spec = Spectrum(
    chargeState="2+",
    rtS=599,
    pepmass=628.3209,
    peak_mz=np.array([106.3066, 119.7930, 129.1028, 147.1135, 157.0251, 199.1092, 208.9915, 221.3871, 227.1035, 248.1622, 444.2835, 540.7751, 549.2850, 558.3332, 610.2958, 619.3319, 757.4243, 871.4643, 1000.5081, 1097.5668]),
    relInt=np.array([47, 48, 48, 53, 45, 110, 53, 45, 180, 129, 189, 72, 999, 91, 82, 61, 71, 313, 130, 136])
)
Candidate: ASPENQANPVTK (prob. 99%)
Mods: none
Elemental formula: C52H86N16O20
Theoretical neutral mass: 1254.6204 Da
Mass error: +5.4 ppm
Matched intensity: 87%
Cleavages seen: 8 of 11
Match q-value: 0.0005
From protein: FecR family protein (SAMN02745219_00178, A0A1M6AKB5)
Protein positions: 31-42
Neutral mass: 1254.627 Da
Peptide ends: one end was not made by the enzyme
Peak annotations: y1-H2O (129.1028), y1 (147.1135), PE-CO internal (199.1092), PE internal (227.1035), y2 (248.1622), y4 (444.2835), y10-NH3²⁺ (540.7751), y10²⁺ (549.2850), y5 (558.3332), y7 (757.4243), y8 (871.4643), y9 (1000.5081), y10 (1097.5668)

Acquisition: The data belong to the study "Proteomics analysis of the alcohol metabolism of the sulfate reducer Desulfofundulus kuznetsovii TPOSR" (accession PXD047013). Sample organism: Desulfofundulus sp. TPOSR. Sample details: strain: TPOSR (DSM 110707); genome: GCF_011393055.1; material: cells; treatment: lactate (20 mM) as electron donor; time: mid-exponential phase. Proteolysis: trypsin. MS instrument: Orbitrap Exploris 480 | fragmentation: HCD.